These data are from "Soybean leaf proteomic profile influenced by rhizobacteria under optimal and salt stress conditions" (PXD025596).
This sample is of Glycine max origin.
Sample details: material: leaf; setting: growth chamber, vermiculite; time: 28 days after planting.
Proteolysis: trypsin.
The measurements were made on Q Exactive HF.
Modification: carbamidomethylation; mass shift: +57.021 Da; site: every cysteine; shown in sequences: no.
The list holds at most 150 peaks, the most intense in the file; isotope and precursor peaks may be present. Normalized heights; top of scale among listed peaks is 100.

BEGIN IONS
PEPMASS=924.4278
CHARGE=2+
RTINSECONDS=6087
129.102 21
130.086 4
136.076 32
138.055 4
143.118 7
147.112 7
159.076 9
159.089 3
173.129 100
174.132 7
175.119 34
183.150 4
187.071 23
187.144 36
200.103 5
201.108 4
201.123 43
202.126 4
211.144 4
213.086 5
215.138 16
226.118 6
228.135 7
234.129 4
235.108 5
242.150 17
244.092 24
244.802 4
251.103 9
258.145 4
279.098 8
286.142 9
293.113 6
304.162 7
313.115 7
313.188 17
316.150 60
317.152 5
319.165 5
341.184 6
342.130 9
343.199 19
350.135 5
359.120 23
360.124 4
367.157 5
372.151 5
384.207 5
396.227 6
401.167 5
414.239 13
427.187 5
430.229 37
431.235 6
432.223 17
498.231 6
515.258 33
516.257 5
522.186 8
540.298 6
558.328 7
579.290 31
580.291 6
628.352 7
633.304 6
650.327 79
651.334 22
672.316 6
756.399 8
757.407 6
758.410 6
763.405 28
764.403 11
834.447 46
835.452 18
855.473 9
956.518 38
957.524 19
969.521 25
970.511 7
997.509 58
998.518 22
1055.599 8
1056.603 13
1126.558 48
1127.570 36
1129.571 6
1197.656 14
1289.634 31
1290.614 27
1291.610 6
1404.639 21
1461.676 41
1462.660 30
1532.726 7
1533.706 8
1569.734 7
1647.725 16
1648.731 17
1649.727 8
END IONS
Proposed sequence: SIDAGDYEYAIAFQER, very high, 99%
Formula: C82H118N20O29
Bonds covered: 14 of 15
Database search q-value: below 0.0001
Precursor neutral mass: 1846.841 Da
Order not fixed by the main ion series: S1-I2
Marked peaks: [(136.076, "imm Y"), (159.076, "int(DA-CO)"), (173.129, "a2"), (174.132, "a2 iso1"), (175.119, "y1"), (187.071, "int(DA)"), (201.123, "b2"), (202.126, "b2 iso1"), (235.108, "int(YA)"), (244.092, "int(DAG)"), (251.103, "int(DY-CO)"), (279.098, "int(DY)"), (293.113, "int(YE)"), (304.162, "y2"), (316.150, "b3"), (317.152, "b3 iso1"), (359.120, "int(DAGD)"), (360.124, "int(DAGD) iso1"), (432.223, "y3"), (579.290, "y4"), (580.291, "y4 iso1"), (633.304, "y5-NH3"), (650.327, "y5"), (651.334, "y5 iso1"), (763.405, "y6"), (764.403, "y6 iso1"), (834.447, "y7"), (835.452, "y7 iso1"), (997.509, "y8"), (998.518, "y8 iso1"), (1126.558, "y9"), (1127.570, "y9 iso1"), (1289.634, "y10"), (1404.639, "y11"), (1461.676, "y12"), (1532.726, "y13"), (1647.725, "y14"), (1648.731, "y14 iso1"), (1649.727, "y14 iso2")]